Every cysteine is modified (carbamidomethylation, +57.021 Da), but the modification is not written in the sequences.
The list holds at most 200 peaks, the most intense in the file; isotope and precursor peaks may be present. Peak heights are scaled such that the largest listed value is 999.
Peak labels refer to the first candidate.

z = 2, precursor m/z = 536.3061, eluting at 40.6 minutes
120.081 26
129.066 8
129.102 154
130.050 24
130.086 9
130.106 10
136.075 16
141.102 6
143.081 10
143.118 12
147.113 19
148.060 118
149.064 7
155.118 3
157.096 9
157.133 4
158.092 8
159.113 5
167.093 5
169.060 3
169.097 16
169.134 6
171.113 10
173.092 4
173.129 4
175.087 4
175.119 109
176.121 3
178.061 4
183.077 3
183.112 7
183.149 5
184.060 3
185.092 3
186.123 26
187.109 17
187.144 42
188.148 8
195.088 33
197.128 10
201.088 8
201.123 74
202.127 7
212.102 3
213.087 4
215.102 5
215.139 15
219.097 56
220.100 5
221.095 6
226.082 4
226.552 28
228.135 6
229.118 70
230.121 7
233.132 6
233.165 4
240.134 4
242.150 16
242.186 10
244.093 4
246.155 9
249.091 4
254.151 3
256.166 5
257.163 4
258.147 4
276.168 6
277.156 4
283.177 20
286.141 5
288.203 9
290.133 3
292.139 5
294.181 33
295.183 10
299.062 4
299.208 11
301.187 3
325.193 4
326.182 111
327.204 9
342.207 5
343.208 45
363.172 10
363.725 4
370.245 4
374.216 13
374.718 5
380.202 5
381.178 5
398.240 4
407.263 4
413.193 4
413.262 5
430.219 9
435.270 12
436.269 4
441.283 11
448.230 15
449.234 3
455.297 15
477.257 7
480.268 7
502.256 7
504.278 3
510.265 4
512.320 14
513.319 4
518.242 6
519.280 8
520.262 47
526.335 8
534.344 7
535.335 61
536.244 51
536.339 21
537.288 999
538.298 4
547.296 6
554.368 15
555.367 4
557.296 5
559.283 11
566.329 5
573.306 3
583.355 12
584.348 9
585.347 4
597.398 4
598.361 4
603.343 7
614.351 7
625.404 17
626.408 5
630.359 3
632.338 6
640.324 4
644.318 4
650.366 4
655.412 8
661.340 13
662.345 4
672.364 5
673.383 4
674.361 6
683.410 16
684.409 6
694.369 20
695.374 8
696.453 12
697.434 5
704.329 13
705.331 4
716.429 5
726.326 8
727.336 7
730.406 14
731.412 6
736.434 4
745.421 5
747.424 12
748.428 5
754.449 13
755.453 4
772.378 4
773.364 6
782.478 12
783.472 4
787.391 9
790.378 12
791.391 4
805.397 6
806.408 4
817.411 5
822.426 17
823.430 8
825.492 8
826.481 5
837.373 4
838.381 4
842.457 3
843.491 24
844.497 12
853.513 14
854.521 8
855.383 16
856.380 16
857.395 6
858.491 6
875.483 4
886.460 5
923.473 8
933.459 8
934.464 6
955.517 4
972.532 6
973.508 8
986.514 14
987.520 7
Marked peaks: y1 +E at 148.06, y2 +A at 219.10, y3 +A at 290.13, y7 at 673.38, y8 +G at 730.41, y9 +I at 843.49, y10 +E at 972.53, b2 +VE at 229.12, b3 +I at 342.21, b7 at 683.41, b8 +V at 782.48, b9 +A at 853.51, y1-H2O at 130.05, y2-H2O at 201.09, y9-H2O at 825.49, y10-NH3 at 955.52, b6-H2O at 566.33, a2 at 201.12, a7 at 655.41, int VAA at 242.15, int GVV at 256.17, int IGK at 299.21, int GVVA at 327.20, y1 13C at 149.06, a2 13C at 202.13, y2 13C at 220.10, b2 13C at 230.12, b7 13C at 684.41, y8 13C at 731.41, y9 13C at 844.50, b9 13C at 854.52
Sequence: VEIGKGVVAAE, probability 99%
Error: +0.4 ppm; Cleavages seen: 8 of 10; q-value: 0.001; Source protein: Serine-pyruvate aminotransferase/archaeal aspartate aminotransferase (Ferpe_0342, H9UAE0); Position in protein: 361-371; Protein's organism: Fervidobacterium pennivorans; Peptide ends: one end was not made by the enzyme

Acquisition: In terms of species, the sample is from Fervidobacterium pennivorans DSM 9078. Sample conditions: strain: DSM 9078; genome: CP003260. Digestion was done with trypsin. Instrument for these spectra: Orbitrap Exploris 480.